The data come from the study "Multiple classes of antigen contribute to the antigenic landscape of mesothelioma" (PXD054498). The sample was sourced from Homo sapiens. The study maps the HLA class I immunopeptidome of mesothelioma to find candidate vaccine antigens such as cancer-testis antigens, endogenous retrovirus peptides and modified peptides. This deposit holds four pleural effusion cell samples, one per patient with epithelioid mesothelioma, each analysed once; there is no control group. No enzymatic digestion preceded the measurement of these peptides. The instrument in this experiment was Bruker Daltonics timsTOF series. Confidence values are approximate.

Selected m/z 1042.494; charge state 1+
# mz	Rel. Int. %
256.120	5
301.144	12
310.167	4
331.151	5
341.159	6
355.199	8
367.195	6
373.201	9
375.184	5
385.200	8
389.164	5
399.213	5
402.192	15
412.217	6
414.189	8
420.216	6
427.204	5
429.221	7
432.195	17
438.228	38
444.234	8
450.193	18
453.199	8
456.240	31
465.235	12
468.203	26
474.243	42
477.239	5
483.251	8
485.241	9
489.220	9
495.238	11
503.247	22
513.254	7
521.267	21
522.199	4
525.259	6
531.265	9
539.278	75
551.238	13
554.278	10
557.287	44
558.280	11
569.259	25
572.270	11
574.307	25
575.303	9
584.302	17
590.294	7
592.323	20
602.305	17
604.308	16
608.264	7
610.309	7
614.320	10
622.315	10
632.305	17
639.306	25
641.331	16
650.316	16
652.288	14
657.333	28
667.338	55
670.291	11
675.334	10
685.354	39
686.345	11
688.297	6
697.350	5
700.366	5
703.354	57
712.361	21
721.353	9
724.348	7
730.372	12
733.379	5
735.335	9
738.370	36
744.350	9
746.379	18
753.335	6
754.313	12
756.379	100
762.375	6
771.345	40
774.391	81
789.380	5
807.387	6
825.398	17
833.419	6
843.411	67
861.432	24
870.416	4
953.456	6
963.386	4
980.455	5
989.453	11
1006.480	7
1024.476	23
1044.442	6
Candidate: ATVTTTQASY, 99%
Mods: none; Chemical formula: C44H71N11O18; Intensity explained: 45%; Bonds covered: 8 of 9; Source protein: RNA-binding protein EWS (EWSR1, Q01844); Protein positions: 103-112; Taxon: Homo sapiens
Peak annotations: 756.379 [b8-H2O], 774.391 [b8], 843.411 [b9-H2O], 703.354 [b7], 557.287 [b6-H2O], 474.243 [b5], 771.345 [y7], 685.354 [b7-H2O], 456.240 [b5-H2O], 468.203 [y4], 569.259 [y5], 861.432 [b9], 1024.476 [parent-H2O], 450.193 [y4-H2O], 402.192 [int TTQA], 652.288 [y6-H2O], 551.238 [y5-H2O], 301.144 [int TQA], 754.313 [y7-NH3], 686.345 [b7-NH3], 670.291 [y6], 373.201 [b4], 575.303 [b6], 833.419 [a9], 953.456 [y9-H2O], 753.335 [y7-H2O], 870.416 [y8]